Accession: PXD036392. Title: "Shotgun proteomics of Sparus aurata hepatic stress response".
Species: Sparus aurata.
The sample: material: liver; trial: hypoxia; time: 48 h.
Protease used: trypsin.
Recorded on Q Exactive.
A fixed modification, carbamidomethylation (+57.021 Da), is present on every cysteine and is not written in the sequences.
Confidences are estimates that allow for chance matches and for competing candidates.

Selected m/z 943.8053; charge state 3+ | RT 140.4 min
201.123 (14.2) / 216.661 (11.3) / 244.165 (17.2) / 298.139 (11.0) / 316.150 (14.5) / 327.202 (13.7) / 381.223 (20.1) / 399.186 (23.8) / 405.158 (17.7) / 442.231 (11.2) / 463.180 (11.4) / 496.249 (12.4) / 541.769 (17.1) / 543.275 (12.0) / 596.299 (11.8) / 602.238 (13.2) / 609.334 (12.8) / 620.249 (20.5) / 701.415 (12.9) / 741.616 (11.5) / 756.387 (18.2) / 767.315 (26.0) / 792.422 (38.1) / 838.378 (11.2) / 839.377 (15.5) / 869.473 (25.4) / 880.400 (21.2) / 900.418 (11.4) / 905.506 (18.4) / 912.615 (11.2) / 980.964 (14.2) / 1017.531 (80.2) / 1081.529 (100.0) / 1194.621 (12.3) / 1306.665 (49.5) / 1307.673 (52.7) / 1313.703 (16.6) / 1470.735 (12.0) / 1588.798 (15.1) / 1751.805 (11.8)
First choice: ATGAELNVLPFCSQFIPM(ox)EVIDHPK
Assignment confidence: 0.90
Modifications: oxidation on M18
Elemental formula: C127H197N31O38S2
Calculated mass: 2828.3877 Da
Error: +2.2 ppm
Share of listed intensity explained: 47%
Bonds covered: 9 of 24
From protein: Aldehyde dehydrogenase 1 family member L1 (ALDH1L1, A0A671UEE5)
Residues whose order the peaks leave open: A1-L6, N7-V8, P10-F15, P17-V20, P24-K25
Marked peaks:
y9	1081.529
y9-CH4SO	1017.531
internal-PFCSQF	767.315
b9	869.473
internal-PFCSQ	620.249
y3	381.223
b8	756.387
internal-PFC	405.158
y2	244.165
y16 2+	980.964
internal-LNV	327.202
y5	609.334
y4	496.249
y10	1194.621
b6	543.275